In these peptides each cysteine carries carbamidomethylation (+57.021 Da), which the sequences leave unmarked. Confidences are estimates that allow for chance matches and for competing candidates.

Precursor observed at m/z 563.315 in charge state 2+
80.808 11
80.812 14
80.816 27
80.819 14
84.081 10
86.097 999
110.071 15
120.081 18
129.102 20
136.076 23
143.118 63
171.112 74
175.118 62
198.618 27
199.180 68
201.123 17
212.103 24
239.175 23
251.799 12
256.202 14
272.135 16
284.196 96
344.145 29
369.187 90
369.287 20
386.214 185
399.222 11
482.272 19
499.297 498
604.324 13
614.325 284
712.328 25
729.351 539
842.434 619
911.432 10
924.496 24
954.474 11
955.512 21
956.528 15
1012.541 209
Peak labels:
86.097: imm. L/I
143.118: a(2)
171.112: b(2)
175.118: y(1)
212.103: PN internal
256.202: a(3)
272.135: y(2)-NH3
284.196: b(3)
344.145: IDD internal
369.187: y(3)-NH3
386.214: y(3)
399.222: GIID internal
482.272: y(4)-NH3
499.297: y(4)
614.325: y(5)
712.328: y(6)-NH3
729.351: y(6)
842.434: y(7)
955.512: y(8)
1012.541: y(9)
Putative IDs:
  LGIIDDLPNR (prob. 99%)
Modifications: none; Calculated monoisotopic mass: 1124.6190 Da; Share of listed intensity explained: 91%; Bonds covered: 8 of 9; Neutral mass: 1124.615 Da; Residues whose order the peaks leave open: P8-N9

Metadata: Species sampled: Schistosoma mansoni. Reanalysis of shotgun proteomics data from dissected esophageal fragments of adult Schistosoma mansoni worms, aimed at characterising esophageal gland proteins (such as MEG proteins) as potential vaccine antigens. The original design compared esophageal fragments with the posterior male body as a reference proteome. The sample: material: esophageal fragment of adult worm; time: adult, 45 days after mouse infection. Proteolytic enzyme: trypsin. Instrument of acquisition: Q Exactive HF.